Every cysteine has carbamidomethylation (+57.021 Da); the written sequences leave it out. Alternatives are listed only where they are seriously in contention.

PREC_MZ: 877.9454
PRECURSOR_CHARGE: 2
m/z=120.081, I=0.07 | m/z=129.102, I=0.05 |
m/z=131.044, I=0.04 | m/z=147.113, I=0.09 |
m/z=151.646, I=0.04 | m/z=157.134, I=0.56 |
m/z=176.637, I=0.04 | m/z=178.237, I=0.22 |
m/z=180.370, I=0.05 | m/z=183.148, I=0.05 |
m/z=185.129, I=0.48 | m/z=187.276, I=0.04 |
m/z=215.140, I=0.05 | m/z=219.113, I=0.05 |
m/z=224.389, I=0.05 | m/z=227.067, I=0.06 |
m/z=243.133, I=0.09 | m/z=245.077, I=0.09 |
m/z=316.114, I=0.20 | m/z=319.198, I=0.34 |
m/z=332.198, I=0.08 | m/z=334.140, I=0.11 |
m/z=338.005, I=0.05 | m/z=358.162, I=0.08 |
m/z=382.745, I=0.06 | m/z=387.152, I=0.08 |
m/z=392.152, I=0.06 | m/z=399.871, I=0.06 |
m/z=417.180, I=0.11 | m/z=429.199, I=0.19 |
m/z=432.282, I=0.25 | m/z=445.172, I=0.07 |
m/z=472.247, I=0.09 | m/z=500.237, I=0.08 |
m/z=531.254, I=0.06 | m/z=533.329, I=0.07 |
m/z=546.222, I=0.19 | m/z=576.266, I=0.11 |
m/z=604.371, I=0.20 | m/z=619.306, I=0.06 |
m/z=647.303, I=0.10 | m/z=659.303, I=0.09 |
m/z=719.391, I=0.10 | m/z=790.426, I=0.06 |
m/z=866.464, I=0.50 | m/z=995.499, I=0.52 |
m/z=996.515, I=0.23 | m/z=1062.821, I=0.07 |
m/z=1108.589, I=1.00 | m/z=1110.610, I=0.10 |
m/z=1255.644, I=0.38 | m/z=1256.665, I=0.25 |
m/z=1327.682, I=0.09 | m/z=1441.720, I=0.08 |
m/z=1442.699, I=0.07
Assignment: ALEDAFLEFDATIATK
Certainty: very high
Also possible: n/a
Chemical formula: C80H123N17O27
Precursor error: -0.7 ppm
Share of listed intensity explained: 66%
Backbone bonds with an ion: 13 of 15
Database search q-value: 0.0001
Source protein: protein-serine/threonine phosphatase (LOC113505975, A0A7E5WWV2)
Position in protein: 90-105
Observed mass: 1753.876 Da
Fragment annotation: imm F at 120.081; y1-H2O at 129.102; y1 at 147.113; a2 at 157.134; b2 at 185.129; int. TI at 215.140; int. AF at 219.113; int. ED-H2O at 227.067; int. LE at 243.133; int. ED at 245.077; int. EDA at 316.114; y3 at 319.198; int. AFL at 332.198; int. DAF at 334.140; int. LED at 358.162; b4 at 429.199; y4 at 432.282; b5 at 500.237; y5 at 533.329; y6 at 604.371; a6 at 619.306; b6 at 647.303; y7 at 719.391; y8 at 866.464; y9 at 995.499; y10 at 1108.589; y13 at 1441.720

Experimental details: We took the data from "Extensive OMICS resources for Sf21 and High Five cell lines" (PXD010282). Species listed for the study: Spodoptera frugiperda and Trichoplusia ni. Sample conditions: strain: High Five; material: cells; extract: tryptic peptides, high pH reversed-phase prefractionated; method: MaxQuant Andromeda peak list, HCD FTMS. Enzyme: trypsin. Where isotope peaks gave a fragment's charge, it was converted to its singly charged m/z.